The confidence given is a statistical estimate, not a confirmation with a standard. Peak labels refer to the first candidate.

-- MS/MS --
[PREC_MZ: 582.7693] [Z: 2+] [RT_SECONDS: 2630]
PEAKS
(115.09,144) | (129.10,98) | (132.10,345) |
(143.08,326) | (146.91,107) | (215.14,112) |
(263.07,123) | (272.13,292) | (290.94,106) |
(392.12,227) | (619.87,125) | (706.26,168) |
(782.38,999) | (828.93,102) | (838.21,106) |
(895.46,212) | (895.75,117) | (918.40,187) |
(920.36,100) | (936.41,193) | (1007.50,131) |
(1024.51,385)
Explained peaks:
132.10,y(1) +L
263.07,b(2) +M[+15.9949]D
392.12,b(3) +E
706.26,b(5) +WQ
920.36,b(7) +VD
Ranking:
#1 M[+15.9949]DEWQVDIL | almost certain, 99%
Modified residues: oxidation on M1; Calculated monoisotopic mass: 1163.5169 Da; Bonds covered: 5 of 8; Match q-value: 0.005; Protein: Aspartate aminotransferase (SAMN02745219_03141, A0A1M6LFM0); Location: 177-185; Precursor neutral mass: 1163.524 Da; Peptide ends: one end was not made by the enzyme; Order taken from the database: M1-D2, W4-Q5, V6-D7

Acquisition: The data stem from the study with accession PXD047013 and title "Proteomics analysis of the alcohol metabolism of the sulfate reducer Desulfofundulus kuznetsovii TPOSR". The biological source of the sample is Desulfofundulus sp. TPOSR. Recorded for this sample: strain: TPOSR (DSM 110707); genome: GCF_011393055.1; material: cells; time: mid-exponential phase. The enzyme used for digestion was trypsin. These are HCD spectra acquired on Orbitrap Exploris 480.